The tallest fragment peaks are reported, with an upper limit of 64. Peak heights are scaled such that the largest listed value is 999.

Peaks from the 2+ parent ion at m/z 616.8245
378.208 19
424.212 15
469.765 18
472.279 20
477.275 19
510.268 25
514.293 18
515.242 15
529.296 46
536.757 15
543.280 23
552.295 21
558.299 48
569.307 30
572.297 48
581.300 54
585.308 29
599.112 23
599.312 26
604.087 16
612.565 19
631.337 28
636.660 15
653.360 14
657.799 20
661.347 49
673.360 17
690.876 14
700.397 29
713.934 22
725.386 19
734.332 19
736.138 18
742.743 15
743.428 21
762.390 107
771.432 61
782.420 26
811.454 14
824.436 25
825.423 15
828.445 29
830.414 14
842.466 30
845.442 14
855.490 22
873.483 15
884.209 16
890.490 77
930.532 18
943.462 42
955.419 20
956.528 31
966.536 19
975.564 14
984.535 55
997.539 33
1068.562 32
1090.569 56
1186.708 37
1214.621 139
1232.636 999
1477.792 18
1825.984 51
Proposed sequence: AAAEKTKQGVTE
Confidence: 0.99
PTMs: none
Elemental formula: C51H89N15O20
Monoisotopic mass: 1231.6408 Da
Bond coverage: 10 of 11
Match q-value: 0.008
Residues the ladder does not order: G9-V10
Identified fragments: 661.347: y6, 762.390: y7, 890.490: y8, 510.268: y9++, 1090.569: y10, 581.300: y11++, 572.297: b6, 700.397: b7, 828.445: b8, 984.535: b10, 543.280: b11++, 515.242: y5-H2O, 966.536: b10-H2O, 1068.562: b11-NH3, 956.528: a10, 1232.636: parent

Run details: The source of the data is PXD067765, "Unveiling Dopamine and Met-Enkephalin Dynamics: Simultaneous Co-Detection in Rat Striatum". The material is from Rattus norvegicus. Undigested sample; no protease applied. Instrument for these spectra: timsTOF Pro 2.